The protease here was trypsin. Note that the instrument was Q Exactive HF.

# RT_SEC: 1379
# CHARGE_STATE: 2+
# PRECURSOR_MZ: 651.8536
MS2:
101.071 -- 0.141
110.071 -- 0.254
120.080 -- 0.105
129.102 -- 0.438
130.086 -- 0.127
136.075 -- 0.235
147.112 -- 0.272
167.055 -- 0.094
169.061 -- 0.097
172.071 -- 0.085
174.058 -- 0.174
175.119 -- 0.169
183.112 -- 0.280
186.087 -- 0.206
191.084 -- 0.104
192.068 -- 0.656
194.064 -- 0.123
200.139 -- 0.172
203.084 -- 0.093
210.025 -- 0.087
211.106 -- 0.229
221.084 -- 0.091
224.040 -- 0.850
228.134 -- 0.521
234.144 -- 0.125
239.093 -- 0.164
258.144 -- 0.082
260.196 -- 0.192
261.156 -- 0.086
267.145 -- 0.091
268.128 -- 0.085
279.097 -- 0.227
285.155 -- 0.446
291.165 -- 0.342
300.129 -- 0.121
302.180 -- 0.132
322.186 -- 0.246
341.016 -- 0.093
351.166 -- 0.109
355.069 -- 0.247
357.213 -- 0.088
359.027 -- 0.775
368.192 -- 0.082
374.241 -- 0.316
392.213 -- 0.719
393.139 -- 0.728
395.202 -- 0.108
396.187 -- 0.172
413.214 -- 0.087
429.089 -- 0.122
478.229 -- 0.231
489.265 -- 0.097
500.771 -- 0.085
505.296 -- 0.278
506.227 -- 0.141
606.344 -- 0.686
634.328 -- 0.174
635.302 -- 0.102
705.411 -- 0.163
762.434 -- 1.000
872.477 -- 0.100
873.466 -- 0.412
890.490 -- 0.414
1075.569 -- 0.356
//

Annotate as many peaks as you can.
101.071 -> imm. Q | 129.102 -> y1-18 | 130.086 -> y1-17 | 147.112 -> y1 | 172.071 -> int. NG | 186.087 -> int. GQ | 200.139 -> a2 | 211.106 -> b2-17 | 228.134 -> b2 | 234.144 -> y2 | 258.144 -> int. GVT | 267.145 -> b3-18 | 268.128 -> b3-17 | 285.155 -> b3 | 291.165 -> y3 | 300.129 -> int. NGQ | 392.213 -> y4 | 395.202 -> b4-18 | 396.187 -> b4-17 | 413.214 -> b4 | 500.771 -> y10-18^2 | 505.296 -> y5 | 606.344 -> y6 | 705.411 -> y7 | 762.434 -> y8 | 872.477 -> y9-18 | 873.466 -> y9-17 | 890.490 -> y9 | 1075.569 -> y11

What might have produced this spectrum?
#1 LNGQQGVTITGSK (confident)